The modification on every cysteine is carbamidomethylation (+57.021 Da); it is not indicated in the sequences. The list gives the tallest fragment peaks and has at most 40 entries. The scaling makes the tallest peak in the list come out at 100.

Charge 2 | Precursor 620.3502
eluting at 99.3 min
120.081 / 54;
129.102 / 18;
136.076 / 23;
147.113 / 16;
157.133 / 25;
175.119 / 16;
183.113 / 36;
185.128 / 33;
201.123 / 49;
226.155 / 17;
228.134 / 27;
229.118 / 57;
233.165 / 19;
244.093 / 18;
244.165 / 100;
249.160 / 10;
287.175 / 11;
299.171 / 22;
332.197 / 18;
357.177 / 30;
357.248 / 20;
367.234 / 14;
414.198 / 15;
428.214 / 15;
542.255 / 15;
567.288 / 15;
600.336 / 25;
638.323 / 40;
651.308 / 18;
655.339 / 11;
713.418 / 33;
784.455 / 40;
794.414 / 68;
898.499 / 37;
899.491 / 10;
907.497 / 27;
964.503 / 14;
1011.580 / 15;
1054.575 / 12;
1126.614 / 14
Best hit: LENIAKTEPPK
Certainty: 80%
Lower-ranked matches: INAENEVPILK [10%]
More than one sequence is compatible with the scan.
Ions assigned for the leading candidate:
* 129.102 = y1-18
* 147.113 = y1
* 226.155 = y2-18
* 244.165 = y2
* 357.177 = b3
* 899.491 = b8
* 1126.614 = y10

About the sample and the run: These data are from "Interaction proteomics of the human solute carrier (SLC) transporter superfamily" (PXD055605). Sample: Homo sapiens. The sample: strain: HEK 293 Jump In T-REx; material: cells; genotype: overexpression of strep-HA-tagged SLC15A3; treatment: doxycycline induction; dose: 1 µg/mL doxycycline; time: 24 h induction; medium: high-glucose DMEM with 10% FBS; extract: StrepTactin affinity purification. Enzyme used for proteolysis: trypsin. Instrument and fragmentation method: Q Exactive, HCD.